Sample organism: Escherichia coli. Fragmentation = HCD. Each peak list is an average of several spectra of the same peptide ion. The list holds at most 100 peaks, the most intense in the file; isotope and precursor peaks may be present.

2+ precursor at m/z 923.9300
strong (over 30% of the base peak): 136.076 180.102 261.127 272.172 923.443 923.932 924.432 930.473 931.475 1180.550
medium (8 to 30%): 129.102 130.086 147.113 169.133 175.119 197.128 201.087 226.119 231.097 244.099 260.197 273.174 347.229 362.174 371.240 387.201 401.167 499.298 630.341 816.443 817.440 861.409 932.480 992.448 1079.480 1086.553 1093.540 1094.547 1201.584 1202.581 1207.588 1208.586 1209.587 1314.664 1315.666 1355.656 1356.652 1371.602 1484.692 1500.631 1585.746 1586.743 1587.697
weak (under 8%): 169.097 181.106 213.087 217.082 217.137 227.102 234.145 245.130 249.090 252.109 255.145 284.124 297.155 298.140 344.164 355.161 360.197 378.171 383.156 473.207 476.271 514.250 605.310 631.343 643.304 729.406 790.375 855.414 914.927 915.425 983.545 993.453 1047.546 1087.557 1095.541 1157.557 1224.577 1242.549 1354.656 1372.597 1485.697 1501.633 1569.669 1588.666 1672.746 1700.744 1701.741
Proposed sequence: RDLEEFAMSYEESLK (99%)
From protein: Uncharacterized protein YbeL (ybeL, P0AAT9)
Species: Escherichia coli
Order taken from the database: R1-E5
Peaks accounted for: 147.113 y1 | 260.197 y2 | 347.229 y3 | 476.271 y4 | 605.310 y5 | 855.414 y7 | 643.304 b5 | 790.375 b6 | 861.409 b7 | 992.448 b8 | 1079.480 b9 | 1242.549 b10 | 1371.602 b11 | 1500.631 b12 | 1700.744 b14 | 129.102 y1-H2O | 130.086 y1-NH3 | 1672.746 y14-H2O | 1569.669 b13-H2O | 914.927 prec-H2O²⁺ | 915.425 prec-NH3²⁺ | 923.932 prec²⁺ | 136.076 Y immonium | 924.432 prec²⁺ 13C | 993.453 b8 13C | 1372.597 b11 13C | 1501.633 b12 13C | 1701.741 b14 13C